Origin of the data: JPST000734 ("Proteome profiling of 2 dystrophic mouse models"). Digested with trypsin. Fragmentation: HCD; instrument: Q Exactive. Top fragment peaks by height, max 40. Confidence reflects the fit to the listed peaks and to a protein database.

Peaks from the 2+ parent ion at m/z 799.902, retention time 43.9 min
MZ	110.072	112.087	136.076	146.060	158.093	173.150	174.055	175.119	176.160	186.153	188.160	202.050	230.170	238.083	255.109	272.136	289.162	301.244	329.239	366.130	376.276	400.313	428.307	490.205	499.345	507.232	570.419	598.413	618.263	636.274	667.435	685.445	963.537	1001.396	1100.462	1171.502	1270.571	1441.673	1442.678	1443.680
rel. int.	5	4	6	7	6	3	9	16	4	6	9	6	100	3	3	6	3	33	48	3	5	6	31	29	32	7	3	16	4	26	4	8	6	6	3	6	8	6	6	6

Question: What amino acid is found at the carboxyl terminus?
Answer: R, that is, arginine.

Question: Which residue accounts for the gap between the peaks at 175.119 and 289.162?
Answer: That is a gap of 114.043, so it matches asparagine (N) (residue mass 114.043).

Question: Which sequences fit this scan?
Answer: (tmt)-VVAVSYDEW(diox)NR (prob. 90%)

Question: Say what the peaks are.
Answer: whole tag (230.17), b1 (329.24), a1 (301.24), b3 (499.35), b2 (428.31), y3-NH3 (490.21), y4 (636.27), b4 (598.41), y1 (175.12), y10 (1270.57), b5 (685.45), y3 (507.23), y1-NH3 (158.09), Imm-Y (136.08), y2-NH3 (272.14), b7 (963.54), y7 (1001.40), a2 (400.31), y9 (1171.50), b5-H2O (667.44), Imm-R-NH3 (112.09), y4-H2O (618.26), y8 (1100.46), y2 (289.16), a4 (570.42), int SYD (366.13)

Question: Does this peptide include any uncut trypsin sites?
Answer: No, none.

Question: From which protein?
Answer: Glycogen debranching enzyme (Agl, F8VPN4), residues 1319 to 1329.

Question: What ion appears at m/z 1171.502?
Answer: m/z 1171.502 = y9; the last 9 residues (AVSYDEWNR), charge 1+.